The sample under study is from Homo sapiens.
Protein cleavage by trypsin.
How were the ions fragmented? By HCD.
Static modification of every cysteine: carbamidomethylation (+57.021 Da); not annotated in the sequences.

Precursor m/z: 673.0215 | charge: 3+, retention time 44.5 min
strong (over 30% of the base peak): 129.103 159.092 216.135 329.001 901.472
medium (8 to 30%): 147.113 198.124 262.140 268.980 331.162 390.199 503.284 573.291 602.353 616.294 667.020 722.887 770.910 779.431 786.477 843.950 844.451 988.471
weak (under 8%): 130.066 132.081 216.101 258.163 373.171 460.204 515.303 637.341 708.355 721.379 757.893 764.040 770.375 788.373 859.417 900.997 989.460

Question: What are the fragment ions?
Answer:
129.103 → y1-H2O+
147.113 → y1+
198.124 → b2-H2O+
216.135 → b2+
262.140 → y2+
331.162 → b3+
373.171 → y3-NH3+
390.199 → y3+
460.204 → b4+
503.284 → y4+
515.303 → y9++
573.291 → b5+
602.353 → y5+
616.294 → b11++
667.020 → prec-H2O+++
708.355 → b13++
722.887 → y13++
757.893 → b14++
770.375 → b7-H2O+
770.910 → y14-NH3++
779.431 → y14++
786.477 → y7+
788.373 → b7+
843.950 → y15++
844.451 → y15++ isotope
859.417 → b8+
901.472 → y16++
988.471 → b9+

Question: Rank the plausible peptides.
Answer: SKDELSQAEKDLAVLQDK
Conf.: almost certain

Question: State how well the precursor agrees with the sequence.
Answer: The theoretical m/z is 673.0198, which gives an error of +2.6 ppm.

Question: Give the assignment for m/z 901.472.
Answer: Identity of m/z 901.472: y16++ - the last 16 residues (DELSQAEKDLAVLQDK), charge 2+.

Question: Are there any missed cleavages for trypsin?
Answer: 2 left uncut: after K2 and K10.

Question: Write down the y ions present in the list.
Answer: y1, y2, y3, y4, y5, y7, y9, y13, y14, y15 and y16.